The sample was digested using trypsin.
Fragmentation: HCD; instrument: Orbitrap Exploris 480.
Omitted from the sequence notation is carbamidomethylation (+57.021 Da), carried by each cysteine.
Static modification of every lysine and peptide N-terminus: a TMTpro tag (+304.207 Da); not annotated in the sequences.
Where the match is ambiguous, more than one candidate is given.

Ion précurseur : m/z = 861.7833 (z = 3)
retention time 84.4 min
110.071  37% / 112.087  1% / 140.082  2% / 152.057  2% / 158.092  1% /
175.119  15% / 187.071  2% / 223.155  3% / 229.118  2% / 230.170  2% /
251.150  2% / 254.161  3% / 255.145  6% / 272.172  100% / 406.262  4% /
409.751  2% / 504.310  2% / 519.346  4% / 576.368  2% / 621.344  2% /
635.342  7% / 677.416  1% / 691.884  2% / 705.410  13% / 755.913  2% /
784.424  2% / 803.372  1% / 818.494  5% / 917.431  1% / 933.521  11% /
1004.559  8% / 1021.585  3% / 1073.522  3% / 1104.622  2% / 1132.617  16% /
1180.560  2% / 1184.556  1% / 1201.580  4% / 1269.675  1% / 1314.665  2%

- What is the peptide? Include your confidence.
  TLGEIDAQHIQGVQETATDPR
How sure: 0.99

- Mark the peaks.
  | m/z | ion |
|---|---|
| 175.119 | y(1) |
| 272.172 | y(2) |
| 917.431 | y(8) |
| 1073.522 | y(10) |
| 1201.580 | y(11) |
| 1314.665 | y(12) |
| 406.262 | b(1) |
| 519.346 | b(2) |
| 576.368 | b(3) |
| 705.410 | b(4) |
| 818.494 | b(5) |
| 933.521 | b(6) |
| 1004.559 | b(7) |
| 1132.617 | b(8) |
| 1269.675 | b(9) |
| 635.342 | b(9)++ |
| 691.884 | b(10)++ |
| 755.913 | b(11)++ |
| 784.424 | b(12)++ |
| 158.092 | y(1)-NH3 |
| 254.161 | y(2)-H2O |
| 255.145 | y(2)-NH3 |
| 1184.556 | y(11)-NH3 |
| 677.416 | a(4) |
| 1104.622 | a(8) |
| 187.071 | internal GE |
| 223.155 | internal HI-CO |
| 229.118 | internal ID |
| 251.150 | internal HI |
| 110.071 | H immonium |
| 112.087 | R-NH3 immonium |

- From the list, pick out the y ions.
  y1, y2, y8, y10, y11 and y12.

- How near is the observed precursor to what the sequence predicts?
  The calculated m/z equals 861.7826; accordingly, the error equals +0.8 ppm.

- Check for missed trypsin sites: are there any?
  No missed sites.